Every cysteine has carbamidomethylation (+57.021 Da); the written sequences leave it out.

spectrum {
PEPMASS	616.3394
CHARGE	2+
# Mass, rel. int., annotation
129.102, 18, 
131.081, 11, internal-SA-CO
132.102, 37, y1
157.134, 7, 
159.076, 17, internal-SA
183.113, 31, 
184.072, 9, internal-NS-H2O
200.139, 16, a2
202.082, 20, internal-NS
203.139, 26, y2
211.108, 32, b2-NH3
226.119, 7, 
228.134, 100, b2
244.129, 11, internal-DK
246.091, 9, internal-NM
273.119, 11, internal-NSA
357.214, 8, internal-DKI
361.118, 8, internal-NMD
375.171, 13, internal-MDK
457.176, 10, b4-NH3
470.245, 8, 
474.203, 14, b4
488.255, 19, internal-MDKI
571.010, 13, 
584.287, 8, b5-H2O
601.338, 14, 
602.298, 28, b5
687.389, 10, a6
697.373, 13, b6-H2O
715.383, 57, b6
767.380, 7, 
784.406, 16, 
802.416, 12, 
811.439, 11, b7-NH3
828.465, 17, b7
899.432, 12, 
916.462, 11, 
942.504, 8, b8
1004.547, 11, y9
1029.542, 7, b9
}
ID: LNMDKIINSAL
Confidence: very high, 99%
Modified residues: none
Molecular formula: C53H94N14O17S
Protein: Methylcrotonoyl-CoA carboxylase subunit alpha, mitochondrial (mccc-1, O45430)
Position in protein: 78-88
Observed mass: 1230.664 Da

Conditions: The sample was obtained from Caenorhabditis elegans. Sample details: strain: syp-4::ha(ie29); gfp::cosa-1(meIs8); genotype: HA-tagged SYP-4, GFP-tagged COSA-1; material: meiotic nuclei from germline; time: young adult (48 hours after L1); medium: peptone-enriched nematode growth medium with E. coli OP50; treatment: bait: anti-HA antibody (SYP-4::HA); extract: anti-HA immunoprecipitation, in-gel digestion. The enzyme used for digestion was chymotrypsin.